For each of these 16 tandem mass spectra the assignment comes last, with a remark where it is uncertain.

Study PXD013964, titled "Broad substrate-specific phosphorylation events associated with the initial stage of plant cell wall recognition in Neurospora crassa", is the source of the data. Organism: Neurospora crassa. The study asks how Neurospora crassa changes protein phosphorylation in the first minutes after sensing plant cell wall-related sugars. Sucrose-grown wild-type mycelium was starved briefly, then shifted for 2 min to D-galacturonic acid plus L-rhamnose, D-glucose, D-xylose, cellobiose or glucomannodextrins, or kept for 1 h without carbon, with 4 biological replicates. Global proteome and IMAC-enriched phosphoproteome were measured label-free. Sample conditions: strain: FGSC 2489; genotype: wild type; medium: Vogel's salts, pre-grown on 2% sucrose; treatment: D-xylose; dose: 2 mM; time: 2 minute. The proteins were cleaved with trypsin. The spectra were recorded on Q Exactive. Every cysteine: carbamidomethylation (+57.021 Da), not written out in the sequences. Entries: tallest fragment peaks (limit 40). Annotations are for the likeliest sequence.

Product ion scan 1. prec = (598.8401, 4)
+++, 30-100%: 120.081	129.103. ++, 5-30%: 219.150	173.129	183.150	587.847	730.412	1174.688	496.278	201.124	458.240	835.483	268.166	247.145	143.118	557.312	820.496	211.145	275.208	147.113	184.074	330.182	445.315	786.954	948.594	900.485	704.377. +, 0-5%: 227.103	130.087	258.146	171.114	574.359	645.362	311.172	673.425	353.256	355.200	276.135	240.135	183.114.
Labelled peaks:
y1+ +K 147.113
y2+ +K 275.208
y4+ +GL 445.315
y5+ +E 574.359
y6+ +V 673.425
y7+ +F 820.496
y8+ +K 948.594
y10+ +PE 1174.688
y10++ 587.847
y11++ +D 645.362
y13++ +GI 730.412
y14++ +I 786.954
y15++ +P 835.483
b2+ +FV 247.145
y1-H2O+ 129.103
y1-NH3+ 130.087
b3-H2O+ 330.182
b7-H2O+ 704.377
b17-H2O++ 900.485
a2+ 219.150
int. IG-CO 143.118
int. IG 171.114
int. VT-CO 173.129
int. VT-H2O 183.114
int. PI-CO 183.150
int. VT 201.124
int. PI 211.145
int. PE 227.103
int. EK-H2O 240.135
int. EK 258.146
int. PIG 268.166
int. GAF 276.135
int. PEK 355.200
int. PIGID 496.278
immonium F 120.081
Assignment: FVTVGAFPIGIDPEKFVEGLKK via the M+1 peak, probability 99%
Formula: C115H179N25O30; Intensity explained: 93%; Backbone bonds with an ion: 13 of 21; From protein: Trehalose-6-phosphate synthase (NCU09715, Q7S2R1); Residues: 240-261; Organism: Neurospora crassa

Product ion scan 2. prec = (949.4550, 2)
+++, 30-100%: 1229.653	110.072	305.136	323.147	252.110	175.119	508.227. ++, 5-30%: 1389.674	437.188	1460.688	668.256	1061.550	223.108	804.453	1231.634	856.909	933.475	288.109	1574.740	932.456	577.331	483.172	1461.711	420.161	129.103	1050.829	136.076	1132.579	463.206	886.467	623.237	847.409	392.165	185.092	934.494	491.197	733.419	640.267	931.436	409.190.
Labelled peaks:
y1+ +R 175.119
y5+ 577.331
y7+ +GV 733.419
y8+ +A 804.453
y11+ +GAE 1061.550
y12+ +A 1132.579
y13+ +P 1229.653
y14+ +C 1389.674
y15+ +A 1460.688
y16+ +N 1574.740
b3+ +GQH 323.147
b4+ +N 437.188
b5+ +A 508.227
b6+ +C 668.256
y17-H2O++ 847.409
b3-H2O+ 305.136
b4-NH3+ 420.161
b5-NH3+ 491.197
a4+ 409.190
int. HN 252.110
int. HNAC 483.172
immonium H 110.072
Assignment: GQHNACPAGAEAGVTTSIR via the M+1 peak, probability 99%
Formula: C76H125N27O28S; Intensity explained: 78%; Backbone bonds with an ion: 10 of 18; From protein: GTP-binding protein (NCU03066, Q7SCS5); Residues: 335-353; Organism: Neurospora crassa

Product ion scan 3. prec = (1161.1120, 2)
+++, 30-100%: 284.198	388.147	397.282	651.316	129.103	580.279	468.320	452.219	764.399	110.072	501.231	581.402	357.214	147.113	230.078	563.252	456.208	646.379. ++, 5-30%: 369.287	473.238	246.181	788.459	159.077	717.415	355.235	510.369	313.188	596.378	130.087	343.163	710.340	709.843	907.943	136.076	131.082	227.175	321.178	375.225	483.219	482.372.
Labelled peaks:
y1+ +K 147.113
y2+ +V 246.181
y3+ +E 375.225
y6+ +GTI 646.379
y7+ +A 717.415
y8+ +A 788.459
b2+ +SA 159.077
b4+ +ND 388.147
b5+ +L 501.231
b12++ 709.843
y1-H2O+ 129.103
y1-NH3+ 130.087
y3-H2O+ 357.214
b5-H2O+ 483.219
b17-NH3++ 907.943
a2+ 131.082
a5+ 473.238
int. LAAG 313.188
int. NDL 343.163
immonium H 110.072
immonium Y 136.076
b12++ M+1 710.340
Assignment: SANDLLNKDFYHLAAGTIEVK via the M+2 peak, probability 98%
Formula: C104H163N27O33; Intensity explained: 47%; Backbone bonds with an ion: 10 of 20; From protein: Mitochondrial outer membrane protein porin (B7H23.070, P07144); Residues: 12-32; Organism: Neurospora crassa

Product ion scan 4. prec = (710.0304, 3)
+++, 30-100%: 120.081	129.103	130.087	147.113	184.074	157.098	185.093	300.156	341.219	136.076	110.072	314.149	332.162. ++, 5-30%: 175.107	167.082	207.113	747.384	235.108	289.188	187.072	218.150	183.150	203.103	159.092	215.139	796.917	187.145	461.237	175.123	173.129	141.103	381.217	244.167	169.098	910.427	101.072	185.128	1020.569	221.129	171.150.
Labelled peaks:
y1+ +K 147.113
y2+ +A 218.150
y3+ +A 289.188
y5+ +GD 461.237
y14++ 747.384
y15++ +V 796.917
b2+ +TT 203.103
b3+ +P 300.156
y1-H2O+ 129.103
y1-NH3+ 130.087
b2-H2O+ 185.093
a2+ 175.107
int. PSF-H2O 314.149
int. PSF 332.162
immonium F 120.081
Assignment: TTPSFVAFTDTERLVGDAAK via the M+2 peak, probability 90%
Formula: C94H148N24O32; Intensity explained: 53%; Backbone bonds with an ion: 8 of 19; From protein: Heat shock 70 kDa protein (hsps-1, Q01233); Residues: 35-54; Organism: Neurospora crassa

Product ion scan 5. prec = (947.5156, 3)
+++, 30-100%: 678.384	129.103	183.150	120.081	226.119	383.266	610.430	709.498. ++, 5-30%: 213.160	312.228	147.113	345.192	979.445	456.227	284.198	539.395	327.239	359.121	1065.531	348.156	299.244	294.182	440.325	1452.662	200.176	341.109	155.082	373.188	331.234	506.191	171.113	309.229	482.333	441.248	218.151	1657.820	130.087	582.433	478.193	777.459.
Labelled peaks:
y1+ +K 147.113
y2+ +A 218.151
y3+ +L 331.234
y6+ +PSY 678.384
y7+ +V 777.459
y19++ 1065.531
b3+ +KVV 327.239
b4+ +L 440.325
b5+ +V 539.395
b6+ +A 610.430
b7+ +V 709.498
y1-H2O+ 129.103
y1-NH3+ 130.087
b3-H2O+ 309.229
a2+ 200.176
a3+ 299.244
a6+ 582.433
int. PG 155.082
int. VA 171.113
int. VL 213.160
int. PGA 226.119
int. LVA 284.198
int. VVL 312.228
int. PSY 348.156
int. PGAF 373.188
int. VLVA 383.266
immonium F 120.081
Assignment: KVVLVAVPGAFTPTCQQQHVPSYLAK via the M+2 peak, probability 85% / anything else, probability 15%
Formula: C130H208N34O35S; Intensity explained: 74%; Backbone bonds with an ion: 10 of 25; From protein: Thioredoxin peroxidase (NCU03151, Q7SDU1); Residues: 46-71; Organism: Neurospora crassa

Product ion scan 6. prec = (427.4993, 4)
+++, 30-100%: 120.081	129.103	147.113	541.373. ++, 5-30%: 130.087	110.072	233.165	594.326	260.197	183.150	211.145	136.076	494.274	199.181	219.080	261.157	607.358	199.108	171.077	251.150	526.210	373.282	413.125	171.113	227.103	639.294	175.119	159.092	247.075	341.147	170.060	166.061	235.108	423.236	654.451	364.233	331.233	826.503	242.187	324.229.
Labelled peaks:
y1+ +K 147.113
y2+ +L 260.197
y3+ +L 373.282
y7+ 826.503
b3+ +LIH 364.233
b5+ +CD 639.294
y1-H2O+ 129.103
y1-NH3+ 130.087
y2-H2O+ 242.187
a2+ 199.181
int. PEN 341.147
int. HCD 413.125
int. IHCD 526.210
immonium H 110.072
Assignment: LIHCDLKPENILLK via the M+1 peak, probability 90%
Formula: C77H132N20O21S; Intensity explained: 40%; Backbone bonds with an ion: 6 of 13; From protein: Protein kinase Yak1 (prk-2, Q7SBT7); Residues: 474-487; Organism: Neurospora crassa

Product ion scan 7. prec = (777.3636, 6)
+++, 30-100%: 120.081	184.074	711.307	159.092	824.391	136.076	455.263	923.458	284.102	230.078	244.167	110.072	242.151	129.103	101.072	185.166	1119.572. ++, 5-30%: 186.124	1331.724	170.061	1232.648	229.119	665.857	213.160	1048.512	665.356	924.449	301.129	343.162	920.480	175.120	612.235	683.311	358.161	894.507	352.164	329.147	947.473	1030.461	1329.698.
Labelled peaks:
y2+ +PK 244.167
y4+ +PN 455.263
y8+ 924.449
b6+ 612.235
b7+ +V 711.307
b8+ +L 824.391
b9+ +V 923.458
y1-H2O+ 129.103
a7+ 683.311
int. DNV 329.147
int. LDN 343.162
immonium Q 101.072
immonium H 110.072
immonium F 120.081
immonium Y 136.076
Assignment: STDHGNVLVLDNVIQCTERDEFSYQEM[Oxidation]ITHLAMNSHPNPK via the M+3 peak, probability 25% / STDHGNVLVLDNVIQCTERDEFSYQEMITHLAM[Oxidation]NSHPNPK via the M+3 peak, probability 10% / STDHGNVLVLDN[Deamidated]VIQCTERDEFSYQEMITHLAM[Oxidation]NSHPNPK via the M+2 peak, probability 10% / STDHGNVLVLDNVIQCTERDEFSYQEMITHLAM[Oxidation]N[Deamidated]SHPNPK via the M+2 peak, probability 5% / anything else, probability 50%

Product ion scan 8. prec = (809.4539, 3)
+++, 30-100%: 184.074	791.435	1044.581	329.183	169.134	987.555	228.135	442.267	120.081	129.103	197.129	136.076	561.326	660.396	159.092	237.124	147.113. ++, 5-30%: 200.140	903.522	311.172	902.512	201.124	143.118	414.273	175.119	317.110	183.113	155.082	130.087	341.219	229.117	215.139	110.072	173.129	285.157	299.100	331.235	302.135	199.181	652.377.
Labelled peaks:
y1+ +K 147.113
y3+ +AL 331.235
y5+ +TE 561.326
y6+ +V 660.396
y7+ +M 791.435
y9+ +PV 987.555
y10+ +G 1044.581
b2+ +LT 215.139
b3+ +N 329.183
b4+ +I 442.267
y1-H2O+ 129.103
y1-NH3+ 130.087
b2-H2O+ 197.129
b3-H2O+ 311.172
a4+ 414.273
int. GIG 228.135
int. NIG 285.157
int. TEA 302.135
int. GGSD 317.110
int. NII 341.219
Assignment: LTNIINIGIGGSDLGPVMVTEALK via the M+1 peak, probability 85% / anything else, probability 15%
Formula: C107H185N27O34S; Intensity explained: 53%; Backbone bonds with an ion: 10 of 23; From protein: Glucose-6-phosphate isomerase (pgi-1, Q7S986); Residues: 161-184; Organism: Neurospora crassa

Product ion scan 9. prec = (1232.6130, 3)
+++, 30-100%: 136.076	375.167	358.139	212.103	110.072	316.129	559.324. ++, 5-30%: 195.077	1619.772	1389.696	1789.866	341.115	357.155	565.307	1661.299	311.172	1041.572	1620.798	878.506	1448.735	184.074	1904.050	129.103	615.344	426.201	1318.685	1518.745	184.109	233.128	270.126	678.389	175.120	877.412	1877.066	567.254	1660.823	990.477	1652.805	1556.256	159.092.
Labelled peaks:
y1+ +R 175.120
y5+ 565.307
y6+ +L 678.389
y8+ +TV 878.506
y9+ +Y 1041.572
y11+ +NY 1318.685
y12+ +A 1389.696
y13+ +E 1518.745
y30++ 1660.823
b2+ +NP 212.103
b3+ +Y 375.167
b2-NH3+ 195.077
b3-H2O+ 357.155
b3-NH3+ 358.139
a2+ 184.109
int. PNV 311.172
immonium H 110.072
immonium Y 136.076
Assignment: NPYPNVDAHSGVLLQHYGLTEANYYTVLFGVSR via the M+1 peak, probability 55% / NPYPNVDAHSGVLLQ[Deamidated]HYGLTEANYYTVLFGVSR, probability 20% / NPYPN[Deamidated]VDAHSGVLLQHYGLTEANYYTVLFGVSR, probability 15%
Either deamidation, or the instrument picked a heavier isotope.
From protein: Citrate synthase, mitochondrial (cit-1, P34085); Residues: 401-433; Organism: Neurospora crassa

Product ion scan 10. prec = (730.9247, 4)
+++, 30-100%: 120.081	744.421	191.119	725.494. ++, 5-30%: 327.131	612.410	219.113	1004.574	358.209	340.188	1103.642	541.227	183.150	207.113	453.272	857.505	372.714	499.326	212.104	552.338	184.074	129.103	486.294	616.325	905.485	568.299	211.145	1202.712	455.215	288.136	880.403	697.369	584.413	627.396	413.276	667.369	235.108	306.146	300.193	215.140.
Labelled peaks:
y6+ 744.421
y6++ 372.714
y7+ +L 857.505
y8+ +F 1004.574
y9+ +V 1103.642
y10+ +V 1202.712
b5+ 499.326
b6+ +L 612.410
b7+ +I 725.494
y1-H2O+ 129.103
a6+ 584.413
int. IP-CO 183.150
int. IP 211.145
int. PN 212.104
int. SLV 300.193
int. PND 327.131
int. PIE 340.188
int. SLVL 413.276
int. PIEL 453.272
int. DPIE 455.215
int. PNDVD 541.227
int. PIELV 552.338
immonium F 120.081
Assignment: KASLVLIPNDVDPIELVVFLPALCRK via the M+1 peak, probability 85% / anything else, probability 15%
Formula: C135H227N33O36S; Intensity explained: 71%; Backbone bonds with an ion: 8 of 25; From protein: 60S ribosomal protein L8 (NCU04779, Q7S630); Residues: 99-124; Organism: Neurospora crassa

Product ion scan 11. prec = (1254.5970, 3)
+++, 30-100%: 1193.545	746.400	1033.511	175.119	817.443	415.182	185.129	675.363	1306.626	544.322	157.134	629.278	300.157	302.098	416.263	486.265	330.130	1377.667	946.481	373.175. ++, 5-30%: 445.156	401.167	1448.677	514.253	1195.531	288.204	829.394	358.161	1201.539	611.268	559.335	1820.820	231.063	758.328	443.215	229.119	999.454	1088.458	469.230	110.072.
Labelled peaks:
y1+ +R 175.119
y2+ +I 288.204
y3+ +Q 416.263
y4+ +Q 544.322
y5+ +M 675.363
y6+ +A 746.400
y7+ +A 817.443
y8+ +E 946.481
y9+ +S 1033.511
y10+ +C 1193.545
y11+ +L 1306.626
y12+ +A 1377.667
b2+ +LA 185.129
b3+ +D 300.157
b4+ +D 415.182
b5+ +V 514.253
b6+ +D 629.278
b6-H2O+ 611.268
a2+ 157.134
int. DL 229.119
int. DD 231.063
int. ADD 302.098
int. DDV 330.130
int. DLE 358.161
int. AAET 373.175
int. ADDV 401.167
int. DVDL 443.215
int. DDVD 445.156
immonium H 110.072
Assignment: LADDVDLEQIAAETHGYVGSDIAALCSEAAMQQIR via the M+1 peak, probability 98%
Formula: C158H254N44O58S2; Intensity explained: 84%; Backbone bonds with an ion: 17 of 34; From protein: Cell division control protein Cdc48 (NCU00018, U9W4Q2); Residues: 410-444; Organism: Neurospora crassa

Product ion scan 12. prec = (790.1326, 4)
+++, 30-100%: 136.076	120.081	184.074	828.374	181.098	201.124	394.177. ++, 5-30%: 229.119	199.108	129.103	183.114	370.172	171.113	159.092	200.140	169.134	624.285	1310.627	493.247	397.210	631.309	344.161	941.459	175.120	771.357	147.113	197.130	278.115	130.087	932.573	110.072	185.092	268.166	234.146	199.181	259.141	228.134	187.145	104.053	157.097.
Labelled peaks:
y1+ +K 147.113
y2+ +S 234.146
y3+ +C 394.177
y4+ +V 493.247
y5+ +M 624.285
y6+ +F 771.357
y7+ +G 828.374
y8+ +I 941.459
y12+ 1310.627
b2+ +EV 229.119
y1-H2O+ 129.103
y1-NH3+ 130.087
a2+ 201.124
int. PS-CO 157.097
int. PV-CO 169.134
int. VA 171.113
int. PT-H2O 181.098
int. PS 185.092
int. PV 197.130
int. PT 199.108
int. PVA 268.166
int. PSGQ 370.172
int. PVAE 397.210
int. PVAEYA 631.309
immonium M 104.053
immonium F 120.081
immonium Y 136.076
Assignment: EVFPVAEYAYTTIPTYPSGQIGFMVCSK via the M+2 peak, probability 90%
Formula: C146H215N31O43S2; Intensity explained: 75%; Backbone bonds with an ion: 10 of 27; From protein: Spermidine synthase (spe-3, Q9Y8H7); Residues: 219-246; Organism: Neurospora crassa

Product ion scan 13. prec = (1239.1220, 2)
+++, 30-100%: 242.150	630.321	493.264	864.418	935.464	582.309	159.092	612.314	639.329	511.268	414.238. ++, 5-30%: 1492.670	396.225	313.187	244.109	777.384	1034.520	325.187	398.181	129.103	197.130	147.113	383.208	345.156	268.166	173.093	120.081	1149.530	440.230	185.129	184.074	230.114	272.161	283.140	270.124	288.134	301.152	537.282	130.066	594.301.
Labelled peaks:
y1+ +K 147.113
y5+ 493.264
y6+ +H 630.321
y7+ +F 777.384
y8+ +S 864.418
y9+ +A 935.464
y10+ +V 1034.520
y14+ 1492.670
b3+ +GAL 242.150
b4+ +A 313.187
b5+ +T 414.238
y1-H2O+ 129.103
y6-H2O+ 612.314
b5-H2O+ 396.225
b6-H2O+ 582.309
b7-H2O+ 639.329
int. AT 173.093
int. AL 185.129
int. WG 244.109
int. TW-H2O 270.124
int. GLT 272.161
int. TW 288.134
int. TWG 345.156
immonium F 120.081
immonium W 159.092
Assignment: GALATWGLTIDDLDVASFHGTSTK via the M+1 peak, probability 90%
Formula: C110H170N28O37; Intensity explained: 73%; Backbone bonds with an ion: 11 of 23; From protein: Fatty acid synthase subunit alpha (cel-1, V5IMT9); Residues: 1496-1519; Organism: Neurospora crassa

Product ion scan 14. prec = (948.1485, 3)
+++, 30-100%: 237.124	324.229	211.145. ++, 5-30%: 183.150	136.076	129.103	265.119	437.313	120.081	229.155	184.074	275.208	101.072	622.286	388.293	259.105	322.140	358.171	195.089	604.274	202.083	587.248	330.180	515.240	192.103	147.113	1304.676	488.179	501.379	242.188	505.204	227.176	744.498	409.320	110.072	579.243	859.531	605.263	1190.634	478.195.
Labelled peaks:
y1+ +K 147.113
y2+ +K 275.208
y3+ +I 388.293
y4+ +I 501.379
y7+ +TAA 744.498
y8+ +D 859.531
y11+ +TDD 1190.634
y12+ +N 1304.676
b2+ +TY 265.119
b3+ +G 322.140
b6+ +SNV 622.286
y1-H2O+ 129.103
b5-H2O+ 505.204
b6-H2O+ 604.274
b6-NH3+ 605.263
a2+ 237.124
int. PI-CO 183.150
int. SN-H2O 184.074
int. SN 202.083
int. PI 211.145
int. IL 227.176
int. IK 242.188
int. GSN 259.105
int. PIL 324.229
int. GSNV 358.171
int. PILL 437.313
int. FNTD 478.195
immonium F 120.081
immonium Y 136.076
Assignment: TYGSNVPILLMNSFNTDDDTAAIIKK via the M+1 peak, probability 80% / TYGSNVPILLMN[Deamidated]SFNTDDDTAAIIKK, probability 10%
Either deamidation, or the instrument picked a heavier isotope.
From protein: UTP--glucose-1-phosphate uridylyltransferase (NCU02797, Q7SEL5); Residues: 167-192; Organism: Neurospora crassa

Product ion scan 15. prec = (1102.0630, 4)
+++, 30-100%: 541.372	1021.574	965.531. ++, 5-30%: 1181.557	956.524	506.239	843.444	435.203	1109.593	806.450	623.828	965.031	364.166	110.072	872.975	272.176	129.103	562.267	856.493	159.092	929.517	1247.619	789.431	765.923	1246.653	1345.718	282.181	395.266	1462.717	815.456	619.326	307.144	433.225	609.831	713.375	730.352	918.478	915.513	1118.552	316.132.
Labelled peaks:
y2+ +CK 307.144
y3+ +G 364.166
y4+ +A 435.203
y5+ +A 506.239
y6+ +L 619.326
y8+ +GL 789.431
y9+ +E 918.478
y11+ +EA 1118.552
y14+ +SKE 1462.717
y22++ 1181.557
b6+ 713.375
b9+ +PWL 1109.593
b10+ +H 1246.653
b10++ 623.828
b11+ +V 1345.718
b13++ +GK 765.923
b14++ +V 815.456
b15++ +D 872.975
b16++ +I 929.517
b17++ +A 965.031
b18++ +L 1021.574
y1-H2O+ 129.103
b14-H2O++ 806.450
b17-NH3++ 956.524
a2+ 272.176
int. ALP 282.181
int. IALP 395.266
immonium H 110.072
immonium W 159.092
b17++ M+1 965.531
Assignment: WIEGARPWLHVGKVDIALPCATQNEVSKEEAEGLLAAGCK via the M+2 peak, probability 90%
Formula: C194H308N54O59S2; Intensity explained: 71%; Backbone bonds with an ion: 19 of 39; From protein: NADP-specific glutamate dehydrogenase (gdh, P00369); Residues: 292-331; Organism: Neurospora crassa

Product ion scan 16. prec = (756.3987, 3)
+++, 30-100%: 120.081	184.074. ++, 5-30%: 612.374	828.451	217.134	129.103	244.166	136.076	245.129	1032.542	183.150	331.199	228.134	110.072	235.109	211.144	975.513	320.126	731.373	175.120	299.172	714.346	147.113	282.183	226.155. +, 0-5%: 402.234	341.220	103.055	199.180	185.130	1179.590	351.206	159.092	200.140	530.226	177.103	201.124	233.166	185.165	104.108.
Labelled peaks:
y1+ +K 147.113
y2+ +P 244.166
y3+ +S 331.199
y4+ +A 402.234
y6+ +PI 612.374
y8+ +SE 828.451
y9+ +F 975.513
y10+ +G 1032.542
y11+ +F 1179.590
b3+ +N[Deamidated]GF 320.126
b7+ 731.373
y1-H2O+ 129.103
y2-H2O+ 226.155
b5-NH3+ 530.226
b7-NH3+ 714.346
int. LP-CO 183.150
int. LA 185.130
int. IN-CO 200.140
int. LP 211.144
int. PF-CO 217.134
int. IN 228.134
int. FS 235.109
int. PF 245.129
int. ALP 282.183
int. NLA 299.172
int. INL 341.220
immonium F 120.081
Assignment: N[Deamidated]GFINLALPFFGFSEPIASPK, probability 85% / anything else, probability 15%
Formula: C110H159N23O29; Intensity explained: 78%; Backbone bonds with an ion: 11 of 20; From protein: Ubiquitin-activating enzyme E1 1 (NCU04370, Q7RWR0); Residues: 904-924; Organism: Neurospora crassa